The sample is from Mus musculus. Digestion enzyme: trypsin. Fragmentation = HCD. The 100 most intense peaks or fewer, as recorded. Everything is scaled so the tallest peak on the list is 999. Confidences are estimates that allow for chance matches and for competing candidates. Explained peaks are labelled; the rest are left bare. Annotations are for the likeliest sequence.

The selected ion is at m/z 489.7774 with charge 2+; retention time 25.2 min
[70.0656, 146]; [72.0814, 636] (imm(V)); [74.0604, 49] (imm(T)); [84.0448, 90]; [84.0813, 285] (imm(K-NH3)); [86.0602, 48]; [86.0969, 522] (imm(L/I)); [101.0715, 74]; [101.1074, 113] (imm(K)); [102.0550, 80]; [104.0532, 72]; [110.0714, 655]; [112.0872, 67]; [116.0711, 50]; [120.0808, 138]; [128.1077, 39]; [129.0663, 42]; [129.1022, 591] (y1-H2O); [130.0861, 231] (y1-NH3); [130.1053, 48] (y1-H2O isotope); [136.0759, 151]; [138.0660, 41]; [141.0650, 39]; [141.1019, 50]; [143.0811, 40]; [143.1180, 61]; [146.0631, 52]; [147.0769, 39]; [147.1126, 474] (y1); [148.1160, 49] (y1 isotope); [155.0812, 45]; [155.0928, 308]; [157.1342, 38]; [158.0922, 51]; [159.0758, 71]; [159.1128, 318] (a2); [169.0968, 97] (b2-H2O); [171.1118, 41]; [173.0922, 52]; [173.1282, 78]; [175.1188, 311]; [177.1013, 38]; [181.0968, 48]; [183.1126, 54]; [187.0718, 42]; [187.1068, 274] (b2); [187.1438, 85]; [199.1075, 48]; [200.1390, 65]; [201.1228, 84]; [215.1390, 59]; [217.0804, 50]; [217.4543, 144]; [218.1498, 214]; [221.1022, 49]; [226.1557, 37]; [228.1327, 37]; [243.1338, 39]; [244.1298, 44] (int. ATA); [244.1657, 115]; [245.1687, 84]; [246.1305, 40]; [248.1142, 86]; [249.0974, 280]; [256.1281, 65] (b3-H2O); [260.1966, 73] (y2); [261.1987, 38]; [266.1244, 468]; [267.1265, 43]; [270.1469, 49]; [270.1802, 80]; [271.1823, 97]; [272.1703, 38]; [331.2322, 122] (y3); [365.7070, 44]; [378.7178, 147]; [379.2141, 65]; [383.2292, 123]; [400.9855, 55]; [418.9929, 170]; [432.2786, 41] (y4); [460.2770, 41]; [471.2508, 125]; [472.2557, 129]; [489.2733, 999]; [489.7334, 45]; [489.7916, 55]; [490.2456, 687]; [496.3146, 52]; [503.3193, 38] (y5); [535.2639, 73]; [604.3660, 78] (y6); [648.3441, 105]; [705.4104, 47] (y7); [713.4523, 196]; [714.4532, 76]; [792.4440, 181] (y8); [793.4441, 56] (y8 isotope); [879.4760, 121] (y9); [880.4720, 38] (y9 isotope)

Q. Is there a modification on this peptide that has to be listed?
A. Nope.

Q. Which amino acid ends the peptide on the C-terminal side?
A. That is lysine (K).

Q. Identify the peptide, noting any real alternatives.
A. VSSTTATALK (0.99)

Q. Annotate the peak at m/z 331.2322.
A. You are looking at y3 at m/z 331.2322, which corresponds to the last 3 residues (ALK), charge 1+.

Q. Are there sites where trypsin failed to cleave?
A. None present.

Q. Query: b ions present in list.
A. b2.

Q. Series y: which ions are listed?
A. y1, y2, y3, y4, y5, y6, y7, y8 and y9.